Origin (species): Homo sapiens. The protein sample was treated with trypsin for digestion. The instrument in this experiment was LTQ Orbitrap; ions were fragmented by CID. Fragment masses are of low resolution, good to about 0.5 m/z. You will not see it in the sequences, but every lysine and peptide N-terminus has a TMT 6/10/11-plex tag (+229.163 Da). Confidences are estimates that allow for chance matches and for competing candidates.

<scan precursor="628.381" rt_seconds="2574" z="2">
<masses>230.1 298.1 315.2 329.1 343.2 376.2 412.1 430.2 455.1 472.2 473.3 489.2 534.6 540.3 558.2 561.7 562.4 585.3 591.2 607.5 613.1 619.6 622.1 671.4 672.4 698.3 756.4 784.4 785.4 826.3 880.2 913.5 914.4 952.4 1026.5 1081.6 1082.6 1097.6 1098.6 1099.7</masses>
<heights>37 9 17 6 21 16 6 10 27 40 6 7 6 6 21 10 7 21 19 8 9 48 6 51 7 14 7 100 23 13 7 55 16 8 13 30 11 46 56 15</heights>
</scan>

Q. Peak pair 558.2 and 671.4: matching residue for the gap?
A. The difference is 113.2, which corresponds to leucine or isoleucine (L/I), residue mass 113.1.

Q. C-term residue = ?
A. Residue: arginine (R).

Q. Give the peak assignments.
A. 472.2 -> y4, 585.3 -> y5 +L, 698.3 -> y6 +L, 826.3 -> y7 +Q, 913.5 -> y8 +S, 343.2 -> b1 +L, 430.2 -> b2 +S, 558.2 -> b3 +Q, 671.4 -> b4 +L, 784.4 -> b5 +L, 952.4 -> b7 +PA, 1081.6 -> b8 +E, 455.1 -> y4-NH3, 412.1 -> b2-H2O, 540.3 -> b3-H2O, 315.2 -> a1, 756.4 -> a5, 619.6 -> precursor-H2O²⁺, 473.3 -> y4 iso1, 672.4 -> b4 iso1, 785.4 -> b5 iso1, 914.4 -> y8 iso1, 1082.6 -> b8 iso1

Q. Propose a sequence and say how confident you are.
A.
- LSQLLPAER	99%